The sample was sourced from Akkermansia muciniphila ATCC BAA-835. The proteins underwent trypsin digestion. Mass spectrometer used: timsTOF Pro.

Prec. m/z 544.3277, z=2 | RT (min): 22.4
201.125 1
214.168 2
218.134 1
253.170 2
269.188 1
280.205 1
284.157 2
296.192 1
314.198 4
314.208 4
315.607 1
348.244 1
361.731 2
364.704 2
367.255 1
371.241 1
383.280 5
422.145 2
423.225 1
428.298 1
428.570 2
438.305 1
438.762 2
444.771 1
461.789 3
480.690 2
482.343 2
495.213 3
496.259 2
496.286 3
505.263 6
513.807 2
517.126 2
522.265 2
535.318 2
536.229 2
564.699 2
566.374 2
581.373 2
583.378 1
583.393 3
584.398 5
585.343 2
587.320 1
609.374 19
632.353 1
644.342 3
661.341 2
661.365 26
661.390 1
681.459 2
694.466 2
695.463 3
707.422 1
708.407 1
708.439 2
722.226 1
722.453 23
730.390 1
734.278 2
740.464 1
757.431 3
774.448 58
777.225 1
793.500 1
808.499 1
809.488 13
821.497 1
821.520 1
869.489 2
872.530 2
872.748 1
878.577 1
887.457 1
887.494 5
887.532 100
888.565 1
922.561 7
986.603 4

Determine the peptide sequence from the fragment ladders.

Taking the precursor at m/z 544.3277 with its charge of 2+, we get a neutral mass of 1086.641 Da.

Reading from the C-terminal end, the y series starts at water plus a proton (19.018):
y ion 505.263: +486.245 = a gap, not read here
y ion 661.365: +156.102 = R
y ion 774.448: +113.083 = L/I
y ion 887.532: +113.084 = L/I
y ion 986.603: +99.071 = V
Subtract the last y ion from the whole peptide (MH+): 101.05 = T

From the N-terminus, the b series, with one proton (1.007) as its origin:
b2 201.125: +200.118 = a mass that would fit L/I + S, or T + V
b3 314.208: +113.083 = L/I
b5 583.393: +269.185 = a mass that would fit L/I + R
b7 809.488: +226.095 = a mass that would fit E + P
b8 922.561: +113.073 = L/I
What remains between the final b ion and the whole peptide (MH+, less water)? 147.08 = F

From these steps alone: TVLLR[gap 226.095]LF. Leu and Ile weigh the same, so both are written L.

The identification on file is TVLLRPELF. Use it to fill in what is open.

- PE: calculated 226.095, observed 226.095
Whole peptide: calculated 1086.644 Da, measured 1086.641.

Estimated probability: 0.99
Peak labels:
887.532  y7
774.448  y6
661.365  y5
809.488  b7
922.561  b8
505.263  y4
986.603  y8
314.208  b3
583.393  b5
757.431  y6-NH3
461.789  b8²⁺
644.342  y5-NH3
496.286  internal LRPE
566.374  b5-NH3
535.318  precursor-H2O²⁺
482.343  internal VLLR
201.125  b2
296.192  b3-H2O